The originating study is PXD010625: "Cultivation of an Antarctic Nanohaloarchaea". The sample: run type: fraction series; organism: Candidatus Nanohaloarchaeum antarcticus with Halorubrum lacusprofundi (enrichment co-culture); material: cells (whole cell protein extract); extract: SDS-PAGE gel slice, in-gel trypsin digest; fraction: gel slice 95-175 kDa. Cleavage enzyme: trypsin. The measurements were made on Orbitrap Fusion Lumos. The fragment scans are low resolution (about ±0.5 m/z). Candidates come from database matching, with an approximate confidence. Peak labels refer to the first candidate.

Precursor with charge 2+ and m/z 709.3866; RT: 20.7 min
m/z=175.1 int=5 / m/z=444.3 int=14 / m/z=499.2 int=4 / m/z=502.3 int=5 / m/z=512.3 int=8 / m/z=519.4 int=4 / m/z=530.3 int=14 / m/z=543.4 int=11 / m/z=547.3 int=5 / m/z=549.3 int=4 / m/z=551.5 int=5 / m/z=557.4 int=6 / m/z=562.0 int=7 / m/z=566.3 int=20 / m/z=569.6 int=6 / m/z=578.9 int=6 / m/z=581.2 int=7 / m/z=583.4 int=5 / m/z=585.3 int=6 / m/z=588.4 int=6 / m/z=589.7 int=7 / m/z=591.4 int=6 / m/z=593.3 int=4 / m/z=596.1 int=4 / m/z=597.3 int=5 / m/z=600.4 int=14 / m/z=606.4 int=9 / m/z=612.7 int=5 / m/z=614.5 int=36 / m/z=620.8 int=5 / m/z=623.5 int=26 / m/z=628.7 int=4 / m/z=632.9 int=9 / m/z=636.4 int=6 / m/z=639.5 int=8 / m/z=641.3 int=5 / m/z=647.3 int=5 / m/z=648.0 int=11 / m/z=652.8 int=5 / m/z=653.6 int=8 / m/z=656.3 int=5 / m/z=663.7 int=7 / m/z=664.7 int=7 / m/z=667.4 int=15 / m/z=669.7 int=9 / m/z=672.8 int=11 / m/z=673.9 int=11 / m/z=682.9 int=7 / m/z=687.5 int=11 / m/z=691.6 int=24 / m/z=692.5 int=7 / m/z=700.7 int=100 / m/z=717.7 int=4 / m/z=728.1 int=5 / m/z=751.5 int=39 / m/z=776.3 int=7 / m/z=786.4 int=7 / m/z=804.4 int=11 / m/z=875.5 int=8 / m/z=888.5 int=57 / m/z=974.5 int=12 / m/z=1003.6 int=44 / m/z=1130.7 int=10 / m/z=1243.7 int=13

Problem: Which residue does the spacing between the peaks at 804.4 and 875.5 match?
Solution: The peaks are 71.1 apart, matching alanine (A) with residue mass 71.0.

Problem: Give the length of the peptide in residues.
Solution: It contains 13 residues.

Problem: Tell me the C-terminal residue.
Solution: Residue: arginine (R).

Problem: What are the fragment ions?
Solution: 175.1 = y1; 444.3 = y4; 543.4 = y5; 614.5 = y6; 751.5 = y7; 888.5 = y8; 1003.6 = y9; 623.5 = y11(2+); 673.9 = y12(2+); 530.3 = b5; 667.4 = b6; 804.4 = b7; 875.5 = b8; 974.5 = b9; 1130.7 = b11; 1243.7 = b12; 512.3 = b5-H2O; 786.4 = b7-H2O; 566.3 = y10(2+) or b11(2+); 700.7 = precursor-H2O(2+)

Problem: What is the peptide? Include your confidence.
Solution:
  ATNKDHHAVGVLR | confident

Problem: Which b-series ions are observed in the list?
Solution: b5, b6, b7, b8, b9, b11 and b12.

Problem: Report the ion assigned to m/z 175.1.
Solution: That's y1 at m/z 175.1, in other words the last residue (R), charge 1+.

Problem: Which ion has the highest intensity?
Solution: The peak at m/z 700.7 comes from precursor-H2O(2+), that is, the whole peptide after loss of water.